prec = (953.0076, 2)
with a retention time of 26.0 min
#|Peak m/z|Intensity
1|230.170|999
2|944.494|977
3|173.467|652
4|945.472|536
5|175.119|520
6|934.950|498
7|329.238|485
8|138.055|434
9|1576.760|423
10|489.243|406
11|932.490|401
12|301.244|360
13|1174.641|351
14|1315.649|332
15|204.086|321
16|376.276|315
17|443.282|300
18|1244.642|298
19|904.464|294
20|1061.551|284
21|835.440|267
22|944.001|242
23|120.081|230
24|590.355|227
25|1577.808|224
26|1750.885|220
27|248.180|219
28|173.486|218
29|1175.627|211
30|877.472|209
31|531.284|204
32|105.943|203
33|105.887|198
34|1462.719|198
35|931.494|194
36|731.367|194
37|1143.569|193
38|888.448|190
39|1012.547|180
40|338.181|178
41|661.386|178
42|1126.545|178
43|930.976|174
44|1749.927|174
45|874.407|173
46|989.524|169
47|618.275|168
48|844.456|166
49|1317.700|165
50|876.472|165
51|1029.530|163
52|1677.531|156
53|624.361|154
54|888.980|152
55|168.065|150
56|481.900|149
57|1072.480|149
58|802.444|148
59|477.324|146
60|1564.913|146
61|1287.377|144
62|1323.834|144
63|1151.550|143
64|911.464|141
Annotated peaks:
ion	m/z
y1 +R	175.119
y4 +NAE	489.243
y5 +E	618.275
y6 +L	731.367
y7 +L	844.456
y9 +NA	1029.530
y10 +N	1143.569
y11 +T	1244.642
y12 +A	1315.649
y13 +F	1462.719
y14 +N	1576.760
b1 +(+229.16)-V	329.238
b2 +N	443.282
b3 +F	590.355
b4 +A	661.386
b6 +TN	876.472
b8 +NA	1061.551
b9 +L	1174.641
y10-NH3	1126.545
a1	301.244
precursor-H2O++	944.001
precursor-NH3++	944.494
Imm-F	120.081
tag ion	230.170
Candidate peptides:
1. (+229.16)-VNFATNNALLENAER [99%]
Modifications: a TMT 6/10/11-plex tag on the N-terminus
Precursor mass error: +2.7 ppm
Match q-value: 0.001
Source protein: 1,3-beta-glucan synthase (CHLRE_13g574900v5, A0A2K3CZX6)
Organism: Chlamydomonas reinhardtii
Measured neutral mass: 1904.001 Da
Order not shown by the fragments: N7-A8, N12-E14

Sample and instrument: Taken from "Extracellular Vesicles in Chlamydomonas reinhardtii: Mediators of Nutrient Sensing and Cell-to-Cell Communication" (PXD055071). The sample was taken from Chlamydomonas reinhardtii. Sample details: material: extracellular vesicles from culture medium. Digest: trypsin. Recorded with HCD fragmentation (instrument: Orbitrap Fusion).